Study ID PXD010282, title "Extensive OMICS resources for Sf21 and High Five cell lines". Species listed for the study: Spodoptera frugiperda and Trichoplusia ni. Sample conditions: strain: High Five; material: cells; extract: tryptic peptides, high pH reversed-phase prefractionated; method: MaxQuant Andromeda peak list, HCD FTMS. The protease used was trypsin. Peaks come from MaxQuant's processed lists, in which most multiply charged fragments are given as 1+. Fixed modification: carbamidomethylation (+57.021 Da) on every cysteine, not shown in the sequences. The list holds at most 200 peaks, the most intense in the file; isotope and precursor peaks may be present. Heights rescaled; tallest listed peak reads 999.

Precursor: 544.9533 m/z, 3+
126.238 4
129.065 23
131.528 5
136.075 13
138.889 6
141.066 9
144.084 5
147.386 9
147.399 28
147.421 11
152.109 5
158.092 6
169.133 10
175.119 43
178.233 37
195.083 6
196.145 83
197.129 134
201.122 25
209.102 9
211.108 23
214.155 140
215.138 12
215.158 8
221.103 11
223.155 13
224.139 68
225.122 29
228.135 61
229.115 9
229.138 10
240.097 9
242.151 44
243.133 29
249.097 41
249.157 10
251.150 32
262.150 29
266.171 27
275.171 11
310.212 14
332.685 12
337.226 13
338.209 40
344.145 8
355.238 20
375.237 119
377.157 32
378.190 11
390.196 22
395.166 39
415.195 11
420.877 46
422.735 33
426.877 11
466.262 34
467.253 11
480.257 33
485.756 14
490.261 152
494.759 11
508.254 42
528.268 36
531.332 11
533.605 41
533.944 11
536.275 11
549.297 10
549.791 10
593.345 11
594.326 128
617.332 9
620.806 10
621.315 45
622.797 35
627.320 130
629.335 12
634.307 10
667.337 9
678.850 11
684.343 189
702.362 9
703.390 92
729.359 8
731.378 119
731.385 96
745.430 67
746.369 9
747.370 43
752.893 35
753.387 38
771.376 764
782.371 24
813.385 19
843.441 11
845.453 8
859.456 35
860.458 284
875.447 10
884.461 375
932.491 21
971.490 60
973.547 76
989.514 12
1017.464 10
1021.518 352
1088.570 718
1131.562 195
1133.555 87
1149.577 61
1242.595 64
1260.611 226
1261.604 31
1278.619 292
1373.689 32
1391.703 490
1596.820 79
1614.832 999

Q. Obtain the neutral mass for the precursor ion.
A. 1631.838 Da, where the mass equals 3 times (m/z − 1.00728).

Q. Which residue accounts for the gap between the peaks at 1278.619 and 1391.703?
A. Measured gap 113.084 versus residue mass 113.084: a match to leucine or isoleucine (L/I).

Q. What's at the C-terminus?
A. The residue is arginine (R).

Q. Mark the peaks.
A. 175.119: y1 +R, 262.150: y2 +S, 375.237: y3 +L, 490.261: y4 +D, 627.320: y5 +H, 684.343: y6 +G, 771.376: y7 +S, 884.461: y8 +L, 1021.518: y9 +H, 1149.577: y10 +Q, 1278.619: y11 +E, 426.877: y11+++, 1391.703: y12 +I, 752.893: y13++ +L, 242.151: b2 +QL, 355.238: b3 +I, 158.092: y1-NH3, 1131.562: y10-H2O, 1260.611: y11-H2O, 1373.689: y12-H2O, 224.139: b2-H2O, 225.122: b2-NH3, 337.226: b3-H2O, 338.209: b3-NH3, 466.262: b4-H2O, 467.253: b4-NH3, 594.326: b5-H2O, 731.385: b6-H2O, 845.453: b7-NH3, 422.735: b7-H2O++, 932.491: b8-NH3, 989.514: b9-NH3, 494.759: b9-H2O++, 620.806: b11-H2O++, 214.155: a2, 201.122: internal LS, 215.138: internal IE-CO, 223.155: internal HL-CO, 243.133: internal IE, 251.150: internal HL, 377.157: internal EQH-H2O, 395.166: internal EQH, 508.254: internal IEQH, 215.158: a2 iso1, 1261.604: y11-H2O iso1

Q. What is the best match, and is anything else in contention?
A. QLIEQHLSGHDLSR
Match confidence: 0.99